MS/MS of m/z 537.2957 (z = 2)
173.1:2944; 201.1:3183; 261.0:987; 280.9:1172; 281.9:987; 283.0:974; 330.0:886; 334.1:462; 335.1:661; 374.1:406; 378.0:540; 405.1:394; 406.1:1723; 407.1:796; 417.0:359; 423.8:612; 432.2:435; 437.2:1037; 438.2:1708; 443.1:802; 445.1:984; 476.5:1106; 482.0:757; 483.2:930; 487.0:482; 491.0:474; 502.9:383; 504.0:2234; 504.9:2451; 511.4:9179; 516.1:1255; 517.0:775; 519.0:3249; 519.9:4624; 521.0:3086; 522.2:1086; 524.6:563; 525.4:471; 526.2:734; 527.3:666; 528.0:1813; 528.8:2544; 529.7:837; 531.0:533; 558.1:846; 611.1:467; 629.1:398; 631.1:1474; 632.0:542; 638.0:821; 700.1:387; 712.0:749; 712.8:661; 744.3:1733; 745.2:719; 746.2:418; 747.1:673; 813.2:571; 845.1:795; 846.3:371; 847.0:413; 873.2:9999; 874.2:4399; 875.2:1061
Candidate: TVELDAALGGK (near certain, 99%)
Calculated mass: 1072.5764 Da
Explained intensity: 40%
Bond coverage: 7 of 10
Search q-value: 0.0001
Order not fixed by the main ion series: T1-V2, G9-K11
Peak labels: a2 173.1; b2 201.1; y3 261.0; b3 330.0; y4 374.1; y9 2+ 437.2; b4 443.1; y5 445.1; y6 516.1; p-H2O 2+ 528.0; b5 558.1; b6-H2O 611.1; b6 629.1; y7 631.1; y7 M+1 632.0; b7 700.1; y8 744.3; y8 M+1 745.2; b8 813.2; y9 873.2; y9 M+1 874.2

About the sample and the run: Proteolysis: trypsin. Fragmentation was carried out by CID. The fragment scans are low resolution (about ±0.5 m/z).